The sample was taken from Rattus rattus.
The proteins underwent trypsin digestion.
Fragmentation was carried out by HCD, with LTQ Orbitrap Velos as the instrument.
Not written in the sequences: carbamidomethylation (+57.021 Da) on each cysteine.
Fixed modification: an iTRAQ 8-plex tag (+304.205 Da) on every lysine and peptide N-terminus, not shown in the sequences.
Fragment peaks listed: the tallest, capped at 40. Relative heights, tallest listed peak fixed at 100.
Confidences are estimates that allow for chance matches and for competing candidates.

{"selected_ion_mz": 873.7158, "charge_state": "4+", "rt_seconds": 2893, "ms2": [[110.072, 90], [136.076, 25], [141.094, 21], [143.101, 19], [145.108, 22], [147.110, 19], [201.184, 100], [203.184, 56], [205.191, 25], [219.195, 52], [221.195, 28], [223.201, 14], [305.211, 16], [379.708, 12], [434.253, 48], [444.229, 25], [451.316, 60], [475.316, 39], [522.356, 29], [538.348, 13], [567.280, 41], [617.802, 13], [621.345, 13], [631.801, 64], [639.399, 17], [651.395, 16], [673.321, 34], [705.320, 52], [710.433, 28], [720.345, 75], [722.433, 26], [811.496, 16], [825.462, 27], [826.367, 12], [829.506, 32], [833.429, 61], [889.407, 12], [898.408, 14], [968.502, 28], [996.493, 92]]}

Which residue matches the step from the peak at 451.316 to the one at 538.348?
That is a gap of 87.032, so it matches serine (S) (residue mass 87.032).

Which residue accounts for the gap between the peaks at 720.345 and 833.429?
The gap comes to 113.084. The residue that fits is leucine or isoleucine (L/I), residue mass 113.084.

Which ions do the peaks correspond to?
{"Imm-H": 110.07, "Imm-Y": 136.08, "cleaved tag": 305.21, "b1": 434.25, "y1": 451.32, "y2": 538.35, "b7++": 567.28, "b8++": 631.80, "y3": 639.40, "b9++": 705.32, "y4": 710.43, "b4": 720.35, "y5": 825.46, "b5": 833.43, "b13-H2O++": 889.41, "b13++": 898.41, "a6": 968.50, "b6": 996.49}

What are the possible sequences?
EGNDLYHEM(ox)IESGVINLKDATSK
Conf.: near certain

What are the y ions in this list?
y1, y2, y3, y4 and y5.

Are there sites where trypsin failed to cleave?
1, C-terminal to K18.